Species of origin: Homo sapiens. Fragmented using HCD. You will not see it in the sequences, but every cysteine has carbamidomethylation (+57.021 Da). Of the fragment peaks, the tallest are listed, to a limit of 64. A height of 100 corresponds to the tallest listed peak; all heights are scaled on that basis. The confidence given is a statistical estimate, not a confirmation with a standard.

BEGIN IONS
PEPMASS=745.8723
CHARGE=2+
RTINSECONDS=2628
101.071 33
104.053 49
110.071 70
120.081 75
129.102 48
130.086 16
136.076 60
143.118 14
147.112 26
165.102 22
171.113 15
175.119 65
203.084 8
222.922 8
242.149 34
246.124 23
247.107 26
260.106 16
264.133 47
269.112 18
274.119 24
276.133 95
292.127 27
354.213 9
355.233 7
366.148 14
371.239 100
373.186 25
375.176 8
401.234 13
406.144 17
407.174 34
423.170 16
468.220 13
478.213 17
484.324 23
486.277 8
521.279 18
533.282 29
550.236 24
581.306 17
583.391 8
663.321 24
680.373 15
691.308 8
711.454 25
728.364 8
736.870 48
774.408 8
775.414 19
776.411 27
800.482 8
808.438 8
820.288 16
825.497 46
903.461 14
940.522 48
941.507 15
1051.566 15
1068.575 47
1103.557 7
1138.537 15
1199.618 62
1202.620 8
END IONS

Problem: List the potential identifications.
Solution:
  QYMQDNGAVIPVR [confident]

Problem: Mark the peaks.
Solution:
101.071	a(1)
104.053	M immonium
136.076	Y immonium
143.118	AV-28 internal
171.113	AV internal
175.119	y(1)
260.106	MQ internal
264.133	a(2)
274.119	b(2)-18
292.127	b(2)
354.213	y(3)-17
371.239	y(3)
406.144	b(3)-17
423.170	b(3)
484.324	y(4)
583.391	y(5)
711.454	y(7)
736.870	precursor-18^2+
820.288	b(7)-17
825.497	y(8)
940.522	y(9)
1068.575	y(10)
1199.618	y(11)

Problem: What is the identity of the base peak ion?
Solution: The ion y(3) gives the peak at m/z 371.239; it corresponds to the last 3 residues (PVR), charge 1+.

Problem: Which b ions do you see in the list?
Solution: b2 and b3.

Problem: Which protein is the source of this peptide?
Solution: S-adenosylmethionine synthase isoform type-1 (MAT1A, Q00266), residues 187 to 199.